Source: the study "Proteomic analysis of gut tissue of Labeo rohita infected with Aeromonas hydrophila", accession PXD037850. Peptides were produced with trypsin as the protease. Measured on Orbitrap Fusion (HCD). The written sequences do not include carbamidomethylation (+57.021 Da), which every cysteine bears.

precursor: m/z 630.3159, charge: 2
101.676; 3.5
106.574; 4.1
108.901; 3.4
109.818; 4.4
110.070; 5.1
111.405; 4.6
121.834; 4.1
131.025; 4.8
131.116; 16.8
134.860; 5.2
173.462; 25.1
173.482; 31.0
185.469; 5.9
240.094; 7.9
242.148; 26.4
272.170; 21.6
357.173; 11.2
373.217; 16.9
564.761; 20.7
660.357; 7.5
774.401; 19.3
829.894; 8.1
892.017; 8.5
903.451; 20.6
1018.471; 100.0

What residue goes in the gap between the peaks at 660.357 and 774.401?
The gap equals 114.044 and corresponds to asparagine (N), which has a residue mass of 114.043.

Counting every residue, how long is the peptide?
A total of 11 residues.

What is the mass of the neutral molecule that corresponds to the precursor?
1258.617 Da, obtained as 2 × (m/z − 1.00728).

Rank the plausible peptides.
LQDENSSITPR
Certainty: very high

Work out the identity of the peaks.
b2: 242.148
y2: 272.170
b3: 357.173
y3: 373.217
y10-H2O^2: 564.761
y6: 660.357
y7: 774.401
y8: 903.451
y9: 1018.471